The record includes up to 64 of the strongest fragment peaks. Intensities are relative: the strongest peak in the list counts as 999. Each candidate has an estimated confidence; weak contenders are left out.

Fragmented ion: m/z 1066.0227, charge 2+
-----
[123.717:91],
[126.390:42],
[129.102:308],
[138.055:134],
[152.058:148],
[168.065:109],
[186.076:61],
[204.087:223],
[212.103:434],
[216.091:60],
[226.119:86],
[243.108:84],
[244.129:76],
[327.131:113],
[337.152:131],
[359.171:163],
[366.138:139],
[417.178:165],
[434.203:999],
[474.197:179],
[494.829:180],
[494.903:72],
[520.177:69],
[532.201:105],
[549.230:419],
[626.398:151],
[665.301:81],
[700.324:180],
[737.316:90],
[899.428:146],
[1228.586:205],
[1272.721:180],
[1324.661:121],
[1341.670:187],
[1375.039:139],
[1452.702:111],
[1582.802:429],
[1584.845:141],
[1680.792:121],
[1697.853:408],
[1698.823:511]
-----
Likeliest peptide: NQKDDVAQTDLLQIDPNFG - 90%
Elemental formula: C91H143N25O34
Precursor mass error: +3.7 ppm
Intensity explained: 61%
Backbone bonds with an ion: 8 of 18
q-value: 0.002
Source protein: Amino acid transporter heavy chain SLC3A2 (SLC3A2, P08195)
Stretches of unproven order: N1-Q2, K3-V6, A7-Q8, T9-L11, Q13-I14, N17-G19
Identified fragments:
y_3+	337.152
y_4+	434.203
y_5+	549.230
b_2+	243.108
b_6+	700.324
b_8+	899.428
b_11+	1228.586
b_12+	1341.670
b_14+	1582.802
b_15+	1697.853
y_4-NH3+	417.178
y_5-NH3+	532.201
b_12-NH3+	1324.661
b_13-NH3+	1452.702
b_15-NH3+	1680.792
int. PN	212.103
int. KD	244.129
int. DPN	327.131
int. PNF	359.171
int. DPNF	474.197

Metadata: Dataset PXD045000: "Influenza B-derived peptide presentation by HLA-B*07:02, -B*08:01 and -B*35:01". Organism: Homo sapiens. Conditions of this sample: strain: C1R.B*35:01; material: B-lymphoblastoid cells; genotype: transfected with HLA-B*35:01; treatment: uninfected; extract: HLA class I peptides immunopurified with W6/32 antibody; fraction: pool 8. The peptides were measured without protease digestion. The instrument used was Q Exactive.